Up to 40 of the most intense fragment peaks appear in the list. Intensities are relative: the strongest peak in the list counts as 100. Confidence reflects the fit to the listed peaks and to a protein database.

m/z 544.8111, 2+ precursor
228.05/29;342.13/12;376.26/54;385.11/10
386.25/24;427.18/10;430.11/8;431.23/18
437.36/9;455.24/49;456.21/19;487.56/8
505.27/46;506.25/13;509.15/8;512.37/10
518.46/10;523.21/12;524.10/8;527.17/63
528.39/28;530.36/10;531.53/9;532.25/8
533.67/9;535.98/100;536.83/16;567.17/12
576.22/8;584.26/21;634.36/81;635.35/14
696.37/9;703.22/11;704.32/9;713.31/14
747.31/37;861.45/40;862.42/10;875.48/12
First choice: NLNLEEK(+229.16)
Reliability: almost certain, 99%
Molecular formula: C44[13C]4H82N11[15N]O16 | Theoretical neutral mass: 1087.6076 Da | Explained intensity: 66% | Bond coverage: 5 of 6 | Protein: Dynactin subunit 1 (DCTN1, Q14203) | Residues: 447-453 | Taxon: Homo sapiens
Assignments: 228.05 (b2); 342.13 (b3); 376.26 (y1); 431.23 (y5++); 455.24 (b4); 456.21 (b4 13C); 505.27 (y2); 506.25 (y2 13C); 535.98 (precursor-H2O++); 567.17 (b5-NH3); 584.26 (b5); 634.36 (y3); 635.35 (y3 13C); 696.37 (b6-NH3); 713.31 (b6); 747.31 (y4); 861.45 (y5); 862.42 (y5 13C)

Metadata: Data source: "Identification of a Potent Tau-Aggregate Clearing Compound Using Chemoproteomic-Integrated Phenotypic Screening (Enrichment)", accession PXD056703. The biological material was derived from Homo sapiens. Chemoproteomic target identification for a tau-aggregate clearing compound: SH-SY5Y cells were treated with photoaffinity/alkyne probe compounds with or without excess competitor compound, and probe-labelled proteins were enriched and quantified by TMT multiplexing. The study aims to find the protein targets (e.g. ER thioredoxin-domain proteins) that mediate tau aggregate clearance. Sample conditions: strain: SH-SY5Y; material: cell lysate; extract: streptavidin enrichment of probe-labelled proteins. Proteins were cut into peptides with trypsin. MS/MS on Orbitrap Fusion Lumos, fragmentation by CID. Expect fragment mass errors of up to 0.5 m/z.